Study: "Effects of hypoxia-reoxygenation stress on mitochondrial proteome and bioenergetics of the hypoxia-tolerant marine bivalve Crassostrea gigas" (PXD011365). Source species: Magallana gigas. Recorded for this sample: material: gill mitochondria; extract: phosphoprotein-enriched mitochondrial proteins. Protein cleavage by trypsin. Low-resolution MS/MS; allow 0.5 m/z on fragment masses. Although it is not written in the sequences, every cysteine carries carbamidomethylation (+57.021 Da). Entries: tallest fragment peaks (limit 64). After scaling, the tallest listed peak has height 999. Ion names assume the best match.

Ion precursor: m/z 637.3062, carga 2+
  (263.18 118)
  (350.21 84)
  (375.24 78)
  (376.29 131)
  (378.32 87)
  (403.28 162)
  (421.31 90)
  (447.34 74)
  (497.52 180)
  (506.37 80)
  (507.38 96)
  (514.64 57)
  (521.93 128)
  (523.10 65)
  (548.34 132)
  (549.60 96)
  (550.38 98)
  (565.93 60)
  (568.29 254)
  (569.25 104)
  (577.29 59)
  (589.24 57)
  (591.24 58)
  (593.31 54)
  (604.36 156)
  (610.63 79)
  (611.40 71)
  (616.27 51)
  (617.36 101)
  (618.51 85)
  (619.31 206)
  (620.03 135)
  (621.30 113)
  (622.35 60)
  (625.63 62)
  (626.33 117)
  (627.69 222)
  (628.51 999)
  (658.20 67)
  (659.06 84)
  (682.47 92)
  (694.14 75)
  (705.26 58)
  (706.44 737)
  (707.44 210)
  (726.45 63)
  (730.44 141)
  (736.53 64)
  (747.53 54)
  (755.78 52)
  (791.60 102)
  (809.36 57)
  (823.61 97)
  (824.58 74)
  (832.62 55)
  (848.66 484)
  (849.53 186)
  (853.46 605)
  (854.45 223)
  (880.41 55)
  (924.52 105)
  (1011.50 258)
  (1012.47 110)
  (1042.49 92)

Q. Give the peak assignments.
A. {"628.51": "parent-H2O^2", "706.44": "y8", "853.46": "y9", "1011.50": "y11", "568.29": "b5", "854.45": "y9 isotope", "707.44": "y8 isotope", "403.28": "b4-H2O", "548.34": "y6", "376.29": "y4", "263.18": "b2", "621.30": "b6-H2O", "1012.47": "y11 isotope", "924.52": "y10", "569.25": "b5 isotope", "617.36": "y7-H2O", "1042.49": "a11", "421.31": "b4", "350.21": "b3", "506.37": "y11^2", "447.34": "y5", "726.45": "b7", "622.35": "b6-H2O isotope", "809.36": "b8-H2O", "880.41": "b9-H2O"}

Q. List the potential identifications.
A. FDSAFASTATAGK, near certain, 99%

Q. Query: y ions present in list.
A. y4, y5, y6, y8, y9, y10 and y11.